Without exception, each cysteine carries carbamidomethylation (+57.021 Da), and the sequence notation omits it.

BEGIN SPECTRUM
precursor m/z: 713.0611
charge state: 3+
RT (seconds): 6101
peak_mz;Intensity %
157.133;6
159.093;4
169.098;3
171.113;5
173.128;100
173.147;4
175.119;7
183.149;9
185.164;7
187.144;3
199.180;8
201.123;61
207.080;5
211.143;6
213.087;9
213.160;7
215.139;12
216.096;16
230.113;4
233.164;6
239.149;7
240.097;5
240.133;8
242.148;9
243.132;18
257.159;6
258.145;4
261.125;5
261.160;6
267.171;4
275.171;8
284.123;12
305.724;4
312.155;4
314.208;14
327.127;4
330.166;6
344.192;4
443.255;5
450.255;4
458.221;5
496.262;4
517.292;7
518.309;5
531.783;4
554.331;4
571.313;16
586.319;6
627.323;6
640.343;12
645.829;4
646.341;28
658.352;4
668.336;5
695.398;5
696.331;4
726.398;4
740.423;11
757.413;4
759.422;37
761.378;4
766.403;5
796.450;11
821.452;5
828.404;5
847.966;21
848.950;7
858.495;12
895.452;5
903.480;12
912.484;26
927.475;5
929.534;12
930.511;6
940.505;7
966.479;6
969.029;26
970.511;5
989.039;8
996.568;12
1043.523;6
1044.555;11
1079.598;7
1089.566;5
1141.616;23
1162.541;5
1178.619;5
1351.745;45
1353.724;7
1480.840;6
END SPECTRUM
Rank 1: SLLESQKPLPDAVLEELQK
ID confidence: 99%
Formula: C95H161N23O32; Mass error: -3.0 ppm; Share of listed intensity explained: 70%; Bond coverage: 13 of 18; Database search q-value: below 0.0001; Order not fixed by the main ion series: S1-L2, S5-Q6, P8-L9, E16-L17, Q18-K19
Labelled peaks: a(2) = 173.128, b(2) = 201.123, y(12) = 1351.745, y(6) = 759.422, y(5) = 646.341, y(17)²⁺ = 969.029, y(16)²⁺ = 912.484, y(10) = 1141.616, y(15)²⁺ = 847.966, LE internal = 243.132, y(10)²⁺ = 571.313, SQ internal = 216.096, b(3) = 314.208, LE-CO internal = 215.139, y(16)-H2O²⁺ = 903.480, y(7) = 858.495, b(9) = 996.568, b(12)²⁺ = 640.343, y(8) = 929.534, PDA internal = 284.123, y(9) = 1044.555, y(13)²⁺ = 740.423, PL-CO internal = 183.149, PD internal = 213.087, LQ internal = 242.148, y(2) = 275.171, y(4) = 517.292, VL-CO internal = 185.164, VL internal = 213.160, PL internal = 211.143, y(2)-H2O = 257.159, LES internal = 330.166, LESQ internal = 458.221, b(4) = 443.255, AV internal = 171.113, y(2)-NH3 = 258.145, LES-H2O internal = 312.155, SQK internal = 344.192, b(6) = 658.352

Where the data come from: The sample comes from Cricetulus griseus. Protease used: trypsin. Instrument used: Orbitrap Eclipse. Fragmentation used: HCD.